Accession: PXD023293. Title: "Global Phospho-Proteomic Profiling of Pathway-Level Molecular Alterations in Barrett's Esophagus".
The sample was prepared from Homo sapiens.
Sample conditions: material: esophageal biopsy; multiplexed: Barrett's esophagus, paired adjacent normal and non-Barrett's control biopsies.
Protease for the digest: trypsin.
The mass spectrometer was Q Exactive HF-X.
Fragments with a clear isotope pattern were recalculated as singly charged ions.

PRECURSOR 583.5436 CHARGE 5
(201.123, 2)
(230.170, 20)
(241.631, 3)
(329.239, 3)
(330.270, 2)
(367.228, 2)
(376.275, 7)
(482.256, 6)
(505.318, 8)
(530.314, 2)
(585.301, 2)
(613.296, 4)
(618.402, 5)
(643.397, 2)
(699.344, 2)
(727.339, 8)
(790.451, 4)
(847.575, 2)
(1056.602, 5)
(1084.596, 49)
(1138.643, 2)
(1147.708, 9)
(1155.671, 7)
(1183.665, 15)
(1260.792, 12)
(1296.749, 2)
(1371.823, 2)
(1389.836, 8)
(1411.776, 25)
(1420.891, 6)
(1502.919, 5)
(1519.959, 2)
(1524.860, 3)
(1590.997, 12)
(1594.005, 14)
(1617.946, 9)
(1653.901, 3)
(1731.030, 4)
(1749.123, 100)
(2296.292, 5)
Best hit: [+229.1629]-HDMNK[+229.1629]VLDLELK[+229.1629]GDIEK[+229.1629]
Conf.: near certain
Close rivals: none
Theoretical neutral mass: 2912.6817 Da; Precursor mass error: -0.0 ppm; Bond coverage: 15 of 16; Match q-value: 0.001; Protein match: Annexin A1 (ANXA1, P04083); Protein positions: 246-262; Precursor neutral mass: 2912.682 Da; Order not shown by the fragments: G13-D14
Identified fragments: b5 = 1084.596; b8 = 1411.776; intact tag = 230.170; b6 = 1183.665; y7 = 1260.792; y6 = 1147.708; y10 = 1617.946; y8 = 1389.836; b4 = 727.339; y2 = 505.318; y1 = 376.275; a6 = 1155.671; b2 = 482.256; y9 = 1502.919; b14 = 2296.292; a5 = 1056.602; y3 = 618.402; y11 = 1731.030; y5 = 790.451; b3 = 613.296; b10 = 1653.901; b2^2+ = 241.631; b9 = 1524.860; b7 = 1296.749; a4 = 699.344; b1 = 367.228; int. LK[+229.1629]GD = 643.397; int. K[+229.1629]GD = 530.314; a3 = 585.301; y8-H2O = 1371.823